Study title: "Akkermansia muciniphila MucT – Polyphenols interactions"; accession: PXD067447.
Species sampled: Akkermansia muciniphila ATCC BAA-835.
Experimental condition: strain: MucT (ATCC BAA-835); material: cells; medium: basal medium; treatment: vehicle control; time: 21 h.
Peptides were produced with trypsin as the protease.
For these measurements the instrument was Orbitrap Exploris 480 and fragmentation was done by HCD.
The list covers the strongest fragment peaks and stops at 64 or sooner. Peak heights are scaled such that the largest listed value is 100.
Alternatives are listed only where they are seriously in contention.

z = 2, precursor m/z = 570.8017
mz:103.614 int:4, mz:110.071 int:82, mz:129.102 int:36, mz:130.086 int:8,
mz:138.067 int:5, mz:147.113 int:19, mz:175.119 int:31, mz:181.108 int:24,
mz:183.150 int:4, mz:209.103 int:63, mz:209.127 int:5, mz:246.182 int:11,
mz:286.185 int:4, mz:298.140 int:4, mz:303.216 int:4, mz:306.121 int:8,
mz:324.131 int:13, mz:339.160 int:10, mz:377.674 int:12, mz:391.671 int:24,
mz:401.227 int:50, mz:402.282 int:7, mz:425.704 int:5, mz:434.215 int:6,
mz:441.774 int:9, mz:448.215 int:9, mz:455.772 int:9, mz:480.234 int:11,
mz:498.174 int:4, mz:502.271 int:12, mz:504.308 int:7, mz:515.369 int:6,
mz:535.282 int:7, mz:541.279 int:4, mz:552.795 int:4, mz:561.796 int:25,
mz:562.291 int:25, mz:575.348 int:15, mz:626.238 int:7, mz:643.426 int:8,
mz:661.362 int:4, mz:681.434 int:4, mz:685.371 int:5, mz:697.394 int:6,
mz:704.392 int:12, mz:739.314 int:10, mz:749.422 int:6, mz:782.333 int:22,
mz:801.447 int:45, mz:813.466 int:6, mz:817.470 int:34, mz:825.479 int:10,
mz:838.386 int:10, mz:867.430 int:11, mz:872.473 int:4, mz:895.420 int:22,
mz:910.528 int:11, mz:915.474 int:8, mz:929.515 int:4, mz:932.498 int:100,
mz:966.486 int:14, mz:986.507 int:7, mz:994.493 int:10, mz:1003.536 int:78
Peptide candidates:
* HADLLDMVAR (prob. 70%)
* something else (prob. 30%)
Identified fragments:
  110.071 Imm-H
  175.119 y1
  181.108 a2
  209.103 b2
  306.121 b3-H2O
  324.131 b3
  448.215 b8^2
  502.271 y9^2
  561.796 precursor-H2O^2
  562.291 precursor-NH3^2
  704.392 y6
  817.470 y7
  895.420 b8
  915.474 y8-NH3
  932.498 y8
  966.486 b9
  986.507 y9-NH3
  1003.536 y9